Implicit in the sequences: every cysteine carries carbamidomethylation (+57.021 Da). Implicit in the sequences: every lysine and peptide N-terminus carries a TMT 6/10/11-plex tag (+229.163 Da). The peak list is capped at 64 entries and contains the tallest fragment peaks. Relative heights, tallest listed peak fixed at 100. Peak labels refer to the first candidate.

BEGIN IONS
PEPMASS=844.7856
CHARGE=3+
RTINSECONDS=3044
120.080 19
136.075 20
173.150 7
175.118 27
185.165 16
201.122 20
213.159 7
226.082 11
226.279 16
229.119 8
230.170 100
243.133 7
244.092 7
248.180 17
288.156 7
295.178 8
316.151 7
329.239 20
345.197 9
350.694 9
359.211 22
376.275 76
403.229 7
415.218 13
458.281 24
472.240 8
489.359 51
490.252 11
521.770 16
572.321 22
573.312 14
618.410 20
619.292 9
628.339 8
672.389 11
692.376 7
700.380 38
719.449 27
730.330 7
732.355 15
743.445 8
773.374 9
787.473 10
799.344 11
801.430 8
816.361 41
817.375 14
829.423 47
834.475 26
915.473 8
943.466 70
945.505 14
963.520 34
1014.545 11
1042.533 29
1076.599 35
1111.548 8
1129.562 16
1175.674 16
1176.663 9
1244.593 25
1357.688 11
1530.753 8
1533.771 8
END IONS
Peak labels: y(1) 376.275 | y(2) 489.359 | y(4) 719.449 | y(5) 834.475 | y(6) 963.520 | y(7) 1076.599 | y(8) 1175.674 | b(1) 329.239 | b(2) 458.281 | b(3) 572.321 | b(4) 700.380 | b(5) 829.423 | b(6) 943.466 | b(7) 1042.533 | b(8) 1129.562 | b(9) 1244.593 | b(10) 1357.688 | y(6)-H2O 945.505 | b(8)-H2O 1111.548 | a(4) 672.389 | a(5) 801.430 | a(6) 915.473 | a(7) 1014.545 | internal-LV-CO 185.165 | internal-N(deam)L-CO 201.122 | internal-LV 213.159 | internal-EN-H2O 226.082 | internal-N(deam)L 229.119 | internal-IE 243.133 | internal-EN 244.092 | internal-SN(deam)L 316.151 | internal-VSN(deam)L 415.218 | tag ion 230.170
Peptide matches:
1) VENQENVSN(deam)LVIEDTELK (99%)
Calculated mass: 2531.3372 Da
Error: -0.9 ppm
Bonds covered: 16 of 17
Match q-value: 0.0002
Protein's organism: Homo sapiens
Order not fixed by the main ion series: T15-E16

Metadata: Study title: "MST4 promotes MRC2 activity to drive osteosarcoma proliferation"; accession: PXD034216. Species: Homo sapiens. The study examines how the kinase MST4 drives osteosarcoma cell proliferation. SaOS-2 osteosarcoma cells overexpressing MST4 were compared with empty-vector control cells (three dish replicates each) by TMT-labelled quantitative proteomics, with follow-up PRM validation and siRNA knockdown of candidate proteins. Recorded for this sample: strain: SaOS-2; material: osteosarcoma cells; tmt mix: MST4 overexpression and empty vector control, three replicates each. Proteins were cut into peptides with trypsin. Peptides were fragmented with HCD and the spectra were recorded on Orbitrap Fusion.